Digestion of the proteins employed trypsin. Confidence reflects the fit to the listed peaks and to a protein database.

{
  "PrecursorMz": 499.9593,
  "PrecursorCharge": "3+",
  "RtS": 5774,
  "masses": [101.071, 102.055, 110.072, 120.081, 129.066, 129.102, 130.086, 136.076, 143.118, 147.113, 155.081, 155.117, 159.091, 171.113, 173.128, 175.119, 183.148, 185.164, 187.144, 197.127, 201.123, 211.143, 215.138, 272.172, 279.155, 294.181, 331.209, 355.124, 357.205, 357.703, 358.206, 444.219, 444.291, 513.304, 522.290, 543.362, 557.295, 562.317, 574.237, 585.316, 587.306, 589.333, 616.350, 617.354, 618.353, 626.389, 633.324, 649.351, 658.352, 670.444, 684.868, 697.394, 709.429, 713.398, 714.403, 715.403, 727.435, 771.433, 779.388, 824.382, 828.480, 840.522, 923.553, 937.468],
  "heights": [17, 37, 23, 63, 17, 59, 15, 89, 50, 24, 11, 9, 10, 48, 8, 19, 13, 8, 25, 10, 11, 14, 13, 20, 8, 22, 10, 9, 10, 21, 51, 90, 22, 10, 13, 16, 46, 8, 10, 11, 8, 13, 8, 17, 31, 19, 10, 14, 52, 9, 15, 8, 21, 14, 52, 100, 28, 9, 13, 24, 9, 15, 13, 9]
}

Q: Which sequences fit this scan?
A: KPSLSLTLTLGDRP
Probability correct: 99%
Also possible: n/a

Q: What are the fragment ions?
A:
272.172	y2
279.155	y5^2
444.219	y4
513.304	b5
557.295	y5
626.389	b6
658.352	y6
709.429	b7-18
727.435	b7
771.433	y7
840.522	b8
923.553	b9-18